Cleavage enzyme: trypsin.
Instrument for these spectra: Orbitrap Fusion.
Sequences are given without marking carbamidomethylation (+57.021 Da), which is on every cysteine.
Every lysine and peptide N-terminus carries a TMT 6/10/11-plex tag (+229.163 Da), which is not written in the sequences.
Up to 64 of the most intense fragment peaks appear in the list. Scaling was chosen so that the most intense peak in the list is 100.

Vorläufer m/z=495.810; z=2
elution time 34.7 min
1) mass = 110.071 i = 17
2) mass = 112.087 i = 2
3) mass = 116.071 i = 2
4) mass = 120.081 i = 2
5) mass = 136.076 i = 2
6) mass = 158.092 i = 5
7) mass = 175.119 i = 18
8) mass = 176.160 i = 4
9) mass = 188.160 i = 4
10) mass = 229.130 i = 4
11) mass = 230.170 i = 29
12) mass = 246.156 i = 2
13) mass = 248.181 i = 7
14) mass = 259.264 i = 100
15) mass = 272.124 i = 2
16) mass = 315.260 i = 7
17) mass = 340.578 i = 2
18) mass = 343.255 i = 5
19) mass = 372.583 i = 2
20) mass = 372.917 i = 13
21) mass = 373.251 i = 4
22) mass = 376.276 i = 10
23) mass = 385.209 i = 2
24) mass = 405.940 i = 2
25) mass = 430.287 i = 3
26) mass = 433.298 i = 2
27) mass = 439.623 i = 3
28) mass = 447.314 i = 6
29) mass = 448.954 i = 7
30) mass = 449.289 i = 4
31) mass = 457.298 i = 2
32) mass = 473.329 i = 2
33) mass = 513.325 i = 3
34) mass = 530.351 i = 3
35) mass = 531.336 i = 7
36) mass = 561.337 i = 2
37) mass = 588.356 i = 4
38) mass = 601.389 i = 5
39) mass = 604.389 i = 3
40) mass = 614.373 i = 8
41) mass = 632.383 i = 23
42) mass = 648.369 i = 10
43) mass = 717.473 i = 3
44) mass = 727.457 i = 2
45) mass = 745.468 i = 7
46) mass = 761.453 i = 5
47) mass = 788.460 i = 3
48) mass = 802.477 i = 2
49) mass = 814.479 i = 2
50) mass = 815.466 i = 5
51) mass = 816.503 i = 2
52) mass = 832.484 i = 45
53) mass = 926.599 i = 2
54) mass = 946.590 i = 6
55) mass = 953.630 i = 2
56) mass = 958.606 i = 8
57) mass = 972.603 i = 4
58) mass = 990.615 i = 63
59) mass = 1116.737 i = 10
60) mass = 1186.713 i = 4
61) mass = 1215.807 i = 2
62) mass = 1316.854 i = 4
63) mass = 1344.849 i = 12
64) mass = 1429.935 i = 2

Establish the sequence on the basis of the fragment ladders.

The precursor has m/z 495.810 and charge 2+, which gives a neutral mass of 989.605 Da.

Start at 19.018 (water plus a proton) and follow the y series from the C-terminus:
y1 175.119: +156.101 = R
y2 246.156: +71.037 = A
y? 561.337: +315.181 = an open gap
y? 648.369: +87.032 = S
From the final y ion to the whole peptide (MH+): 342.24 = L/I with the terminal +229.16

Series: b; read from: N-terminus; start: a proton (1.007):
b1 343.255: +342.248 = L/I with the terminal +229.16
b2 430.287: +87.032 = S
b3 531.336: +101.049 = T
b4 632.383: +101.047 = T
b5 745.468: +113.085 = L/I
b6 816.503: +71.035 = A
Last b ion to whole peptide (MH+, less water): 156.10 = R

The matched peptide is ISTTIAR, calculated mass 989.607 Da. The masses do not tell L from I, so that choice is not read from the ladders.

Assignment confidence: 0.99
What each peak is: 175.119 -> y1 | 246.156 -> y2 | 561.337 -> y5 | 648.369 -> y6 | 343.255 -> b1 | 430.287 -> b2 | 531.336 -> b3 | 632.383 -> b4 | 745.468 -> b5 | 816.503 -> b6 | 158.092 -> y1-NH3 | 229.130 -> y2-NH3 | 513.325 -> b3-H2O | 614.373 -> b4-H2O | 727.457 -> b5-H2O | 315.260 -> a1 | 604.389 -> a4 | 717.473 -> a5 | 990.615 -> parent | 112.087 -> imm(R-NH3) | 230.170 -> cleaved tag